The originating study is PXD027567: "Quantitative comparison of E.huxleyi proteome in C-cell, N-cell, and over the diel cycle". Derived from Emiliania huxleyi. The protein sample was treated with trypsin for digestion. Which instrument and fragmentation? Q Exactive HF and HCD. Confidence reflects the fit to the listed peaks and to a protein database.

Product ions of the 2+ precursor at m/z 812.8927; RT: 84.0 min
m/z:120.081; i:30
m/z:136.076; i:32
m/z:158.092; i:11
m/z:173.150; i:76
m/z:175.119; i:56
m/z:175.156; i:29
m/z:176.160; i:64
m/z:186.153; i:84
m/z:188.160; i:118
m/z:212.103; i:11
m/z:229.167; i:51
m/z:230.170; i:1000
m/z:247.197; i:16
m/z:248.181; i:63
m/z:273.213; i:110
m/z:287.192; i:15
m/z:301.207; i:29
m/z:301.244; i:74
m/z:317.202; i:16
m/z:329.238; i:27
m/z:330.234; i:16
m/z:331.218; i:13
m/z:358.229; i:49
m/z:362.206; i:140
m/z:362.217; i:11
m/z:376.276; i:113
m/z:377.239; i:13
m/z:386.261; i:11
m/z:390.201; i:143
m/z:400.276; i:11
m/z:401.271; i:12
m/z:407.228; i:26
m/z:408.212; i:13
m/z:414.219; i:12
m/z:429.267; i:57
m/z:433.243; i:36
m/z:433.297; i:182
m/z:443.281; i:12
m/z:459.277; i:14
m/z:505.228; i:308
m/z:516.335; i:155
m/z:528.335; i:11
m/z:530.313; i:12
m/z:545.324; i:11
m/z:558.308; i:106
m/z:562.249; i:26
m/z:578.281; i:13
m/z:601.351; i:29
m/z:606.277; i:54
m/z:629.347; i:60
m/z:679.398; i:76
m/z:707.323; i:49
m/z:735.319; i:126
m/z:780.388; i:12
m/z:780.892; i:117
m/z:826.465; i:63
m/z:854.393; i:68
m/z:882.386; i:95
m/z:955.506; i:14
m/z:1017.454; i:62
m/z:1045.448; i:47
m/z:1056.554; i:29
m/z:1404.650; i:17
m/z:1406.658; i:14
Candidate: [+229.1629]-C[+57.0215]DTEFYM[+15.9949]GK[+229.1629]
Match confidence: confident
Modifications: a TMT 6/10/11-plex tag on the N-terminus, carbamidomethylation on C1, oxidation on M7 and a TMT 6/10/11-plex tag on K9
Monoisotopic mass: 1623.7679 Da
Precursor error: +1.8 ppm
Share of listed intensity explained: 67%
Bond coverage: 8 of 8
Species: Emiliania huxleyi
Stretches of unproven order: none
Assignments:
cleaved tag	230.170
b2	505.228
y2	433.297
y3-CH4SO	516.335
b1	390.201
a1	362.206
b4	735.319
p-CH4SO²⁺	780.892
y1	376.276
b5	882.386
y4-CH4SO	679.398
a5	854.393
y5-CH4SO	826.465
a6	1017.454
b3	606.277
a4	707.323
b6	1045.448
imm Y	136.076
imm F	120.081
y7-CH4SO	1056.554
y6-CH4SO	955.506
a3	578.281